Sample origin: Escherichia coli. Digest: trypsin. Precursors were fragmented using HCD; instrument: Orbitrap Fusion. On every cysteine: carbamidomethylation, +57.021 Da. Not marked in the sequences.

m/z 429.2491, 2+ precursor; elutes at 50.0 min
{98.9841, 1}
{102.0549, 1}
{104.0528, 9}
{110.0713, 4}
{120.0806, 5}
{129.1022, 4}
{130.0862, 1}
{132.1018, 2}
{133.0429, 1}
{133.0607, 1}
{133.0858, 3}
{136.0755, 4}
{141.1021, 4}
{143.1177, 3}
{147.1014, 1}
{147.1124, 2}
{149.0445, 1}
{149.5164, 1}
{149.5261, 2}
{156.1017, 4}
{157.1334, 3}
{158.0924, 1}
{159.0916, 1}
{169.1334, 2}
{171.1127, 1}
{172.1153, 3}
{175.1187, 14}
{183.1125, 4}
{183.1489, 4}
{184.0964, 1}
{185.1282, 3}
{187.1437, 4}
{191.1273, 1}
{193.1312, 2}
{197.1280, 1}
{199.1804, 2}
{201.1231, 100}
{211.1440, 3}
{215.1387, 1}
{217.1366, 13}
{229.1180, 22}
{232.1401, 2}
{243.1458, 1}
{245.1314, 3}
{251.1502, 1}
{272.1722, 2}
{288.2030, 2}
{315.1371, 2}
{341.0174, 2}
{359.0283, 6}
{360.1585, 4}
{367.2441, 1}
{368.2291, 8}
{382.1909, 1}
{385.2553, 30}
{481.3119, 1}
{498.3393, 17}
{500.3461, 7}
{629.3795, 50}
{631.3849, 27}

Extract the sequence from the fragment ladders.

Neutral mass 856.484 Da (precursor m/z 429.2491, 2+).

y fragments, read from the C-terminus, starting with one water and one proton (19.018):
y1 175.1187: +156.1009 = R
y2 288.2030: +113.0843 = L/I
y3 385.2553: +97.0523 = P
y4 498.3393: +113.0840 = L/I
y5 629.3795: +131.0402 = M
MH+ - last y ion: 228.11 = perhaps D + L/I, or E + V, or M + P (order unknown)

The b ions, taken from the N-terminus, build up from a proton (1.007):
b2 229.1180: +228.1107 = perhaps D + L/I, or E + V, or M + P (order unknown)
b3 360.1585: +131.0405 = M

Sequence with mass gaps: {228.1107}MLPLR. L = Leu or Ile.

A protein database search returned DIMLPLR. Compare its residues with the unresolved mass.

228.1107 = DI (calculated 228.111)
Peptide mass: 856.484 Da (calculated).

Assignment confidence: secure
Assignments: 104.0528 -> Imm-M, 158.0924 -> y1-NH3+, 175.1187 -> y1+, 183.1489 -> int LP-CO, 201.1231 -> a2+, 211.1440 -> int LP, 217.1366 -> int IM-CO, 229.1180 -> b2+, 245.1314 -> int IM, 288.2030 -> y2+, 360.1585 -> b3+, 367.2441 -> y3-H2O+, 368.2291 -> y3-NH3+, 385.2553 -> y3+, 481.3119 -> y4-NH3+, 498.3393 -> y4+, 629.3795 -> y5+